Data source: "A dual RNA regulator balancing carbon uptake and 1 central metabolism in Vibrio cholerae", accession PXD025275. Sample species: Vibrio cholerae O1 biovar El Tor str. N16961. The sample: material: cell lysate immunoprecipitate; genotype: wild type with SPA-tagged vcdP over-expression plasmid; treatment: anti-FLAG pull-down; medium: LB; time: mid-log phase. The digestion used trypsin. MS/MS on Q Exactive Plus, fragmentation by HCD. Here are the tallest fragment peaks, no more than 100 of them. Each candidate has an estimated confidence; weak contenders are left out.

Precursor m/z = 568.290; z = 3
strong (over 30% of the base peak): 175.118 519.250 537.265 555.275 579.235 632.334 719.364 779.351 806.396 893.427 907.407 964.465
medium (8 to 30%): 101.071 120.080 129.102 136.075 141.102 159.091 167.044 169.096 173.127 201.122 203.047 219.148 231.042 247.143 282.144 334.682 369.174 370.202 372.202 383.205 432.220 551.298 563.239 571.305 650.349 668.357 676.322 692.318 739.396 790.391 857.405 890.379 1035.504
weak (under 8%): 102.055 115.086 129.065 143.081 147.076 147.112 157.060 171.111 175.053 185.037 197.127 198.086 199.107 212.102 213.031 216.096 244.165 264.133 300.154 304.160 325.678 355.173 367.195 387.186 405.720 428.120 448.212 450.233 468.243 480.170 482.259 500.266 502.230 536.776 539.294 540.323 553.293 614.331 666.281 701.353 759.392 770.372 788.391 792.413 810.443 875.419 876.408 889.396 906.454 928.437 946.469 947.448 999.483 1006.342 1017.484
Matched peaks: 101.071 is Imm-Q, 102.055 is Imm-E, 115.086 is internal-AA-28, 141.102 is a2, 143.081 is internal-AA, 169.096 is b2, 171.111 is internal-PT-28, 173.127 is internal-SI-28, 175.118 is y1, 198.086 is internal-SQ-18, 199.107 is internal-PT, 201.122 is internal-SI, 216.096 is internal-SQ, 282.144 is internal-PTT-18, 300.154 is internal-PTT, 304.160 is y2, 367.195 is b4, 387.186 is internal-PTTS, 432.220 is y3, 450.233 is b5-18, 468.243 is b5, 500.266 is internal-PTTSI, 519.250 is y4, 537.265 is b6-18, 555.275 is b6, 571.305 is internal-PTTSIA, 632.334 is y5, 650.349 is b7-18, 668.357 is b7, 701.353 is y6-18, 719.364 is y6, 739.396 is b8, 788.391 is y7-18, 806.396 is y7, 875.419 is y8-18, 876.408 is y8-17, 893.427 is y8, 964.465 is y9, 1017.484 is y10-18, 1035.504 is y10
Best hit: PAPTTSIAASSSLSQER (99%)
Modifications: none | Formula: C70H119N21O28 | Calculated monoisotopic mass: 1701.8533 Da | Matched intensity: 54% | Backbone bonds with an ion: 14 of 16 | Species: Vibrio cholerae | Neutral mass: 1701.848 Da | Residues whose order the peaks leave open: P1-A2, P3-T4